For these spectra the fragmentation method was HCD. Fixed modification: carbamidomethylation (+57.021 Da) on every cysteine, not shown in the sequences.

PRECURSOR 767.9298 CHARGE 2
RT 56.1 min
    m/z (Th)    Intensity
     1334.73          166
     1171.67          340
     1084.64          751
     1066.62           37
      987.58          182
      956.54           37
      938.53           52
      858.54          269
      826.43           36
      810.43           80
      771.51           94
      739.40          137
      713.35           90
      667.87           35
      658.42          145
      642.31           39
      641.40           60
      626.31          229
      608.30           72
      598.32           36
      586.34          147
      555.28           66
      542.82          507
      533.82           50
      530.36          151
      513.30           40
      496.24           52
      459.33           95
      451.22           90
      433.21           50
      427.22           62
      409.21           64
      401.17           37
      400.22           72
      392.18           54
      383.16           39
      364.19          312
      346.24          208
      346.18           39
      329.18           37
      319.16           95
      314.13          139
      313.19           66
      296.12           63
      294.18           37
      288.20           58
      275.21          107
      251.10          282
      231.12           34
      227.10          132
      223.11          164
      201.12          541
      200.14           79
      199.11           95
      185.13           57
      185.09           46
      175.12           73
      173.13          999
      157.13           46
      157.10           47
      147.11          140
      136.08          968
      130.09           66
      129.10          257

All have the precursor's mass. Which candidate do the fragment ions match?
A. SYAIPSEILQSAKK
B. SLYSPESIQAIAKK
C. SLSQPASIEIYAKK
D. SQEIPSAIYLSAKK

(B)
b and y ions with a match: 4 for A, 18 for B, 6 for C and 7 for D.

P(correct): 99%
Annotation: a2 173.13, imm Y 136.08, y10 1084.64, b2 201.12, y10^2 542.82, y11 1171.67, b3 364.19, YS internal 251.10, y8 858.54, y1-H2O 129.10, PESIQA internal 626.31, y3 346.24, y9 987.58, y12 1334.73, YS-CO internal 223.11, y5 530.36, y11^2 586.34, y6 658.42, y1 147.11, SPE internal 314.13, PE internal 227.10, y2 275.21, PE-CO internal 199.11, y4 459.33, y7 771.51, b4 451.22, AK internal 200.14, SIQA internal 400.22, y1-NH3 130.09, PESIQ internal 555.28, IQA internal 313.19, SPE-H2O internal 296.12, PESI internal 427.22, y6-NH3 641.40, AI internal 185.13, y10-H2O^2 533.82, b4-H2O 433.21, SP-CO internal 157.10, SP internal 185.09, AI-CO internal 157.13, b3-H2O 346.18, SPES internal 401.17, SIQ internal 329.18, y10-H2O 1066.62, y12^2 667.87